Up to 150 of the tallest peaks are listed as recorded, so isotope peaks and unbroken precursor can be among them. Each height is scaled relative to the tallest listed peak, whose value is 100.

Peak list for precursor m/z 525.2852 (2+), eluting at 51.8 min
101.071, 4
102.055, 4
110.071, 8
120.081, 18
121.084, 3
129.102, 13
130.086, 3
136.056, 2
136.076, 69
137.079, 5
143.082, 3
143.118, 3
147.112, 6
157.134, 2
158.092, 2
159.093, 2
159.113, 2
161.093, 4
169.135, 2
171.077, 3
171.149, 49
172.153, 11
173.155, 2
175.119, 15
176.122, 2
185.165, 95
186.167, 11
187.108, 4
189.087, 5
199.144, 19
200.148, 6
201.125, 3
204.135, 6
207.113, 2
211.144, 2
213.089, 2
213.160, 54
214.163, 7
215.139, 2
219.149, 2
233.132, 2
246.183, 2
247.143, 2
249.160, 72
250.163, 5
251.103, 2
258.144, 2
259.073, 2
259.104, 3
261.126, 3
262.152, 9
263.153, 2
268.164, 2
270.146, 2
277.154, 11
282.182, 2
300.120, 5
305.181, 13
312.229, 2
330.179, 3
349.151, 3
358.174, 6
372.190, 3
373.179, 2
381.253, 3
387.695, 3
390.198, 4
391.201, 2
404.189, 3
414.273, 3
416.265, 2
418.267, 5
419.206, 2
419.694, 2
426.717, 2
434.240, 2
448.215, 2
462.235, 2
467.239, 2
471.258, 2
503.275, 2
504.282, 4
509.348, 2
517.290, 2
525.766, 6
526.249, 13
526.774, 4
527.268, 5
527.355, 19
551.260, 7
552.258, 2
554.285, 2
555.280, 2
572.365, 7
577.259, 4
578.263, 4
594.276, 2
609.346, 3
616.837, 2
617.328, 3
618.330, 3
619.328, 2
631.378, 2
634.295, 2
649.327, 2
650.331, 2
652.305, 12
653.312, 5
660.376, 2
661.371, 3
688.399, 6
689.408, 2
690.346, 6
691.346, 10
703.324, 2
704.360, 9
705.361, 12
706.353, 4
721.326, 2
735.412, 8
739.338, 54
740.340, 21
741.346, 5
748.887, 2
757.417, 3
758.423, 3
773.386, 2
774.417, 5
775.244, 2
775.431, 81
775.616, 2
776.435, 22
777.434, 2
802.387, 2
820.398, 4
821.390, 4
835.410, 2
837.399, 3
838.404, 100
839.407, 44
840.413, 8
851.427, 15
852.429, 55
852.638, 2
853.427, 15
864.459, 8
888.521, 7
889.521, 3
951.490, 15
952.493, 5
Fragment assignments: 101.071 imm. Q, 120.081 imm. F, 121.084 imm. F isotope, 129.102 y1-H2O+, 130.086 y1-NH3+, 147.112 y1+, 171.149 a2+, 172.153 a2+ isotope, 173.155 a2+ 2nd isotope, 199.144 b2+, 200.148 b2+ isotope, 372.190 y3-H2O+, 373.179 y3-NH3+, 390.198 y3+, 391.201 y3+ isotope, 467.239 y8-NH3++, 503.275 y4+, 617.328 y5+, 660.376 b6+, 704.360 y6+, 851.427 y7+
Best match: VVFSNLQDK, 0.90
Chemical formula: C47H76N12O15; Theoretical neutral mass: 1048.5553 Da; Explained intensity: 13%; Observed mass: 1048.556 Da; Order taken from the database: Q7-D8
Likely co-fragmented peptide: VIVSTFNDR, charge 2, m/z 525.78; its peaks: 175.119 y1+, 213.160 b2+, 312.229 b3+, 404.189 y3+, 551.260 y4+, 652.305 y5+, 739.338 y6+, 838.404 y7+, 951.490 y8+

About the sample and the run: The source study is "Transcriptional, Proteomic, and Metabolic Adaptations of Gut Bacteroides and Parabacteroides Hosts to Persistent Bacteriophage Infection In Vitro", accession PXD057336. Protease for the digest: trypsin. Mass spectrometer: Orbitrap Exploris 480. Fragmentation method: HCD.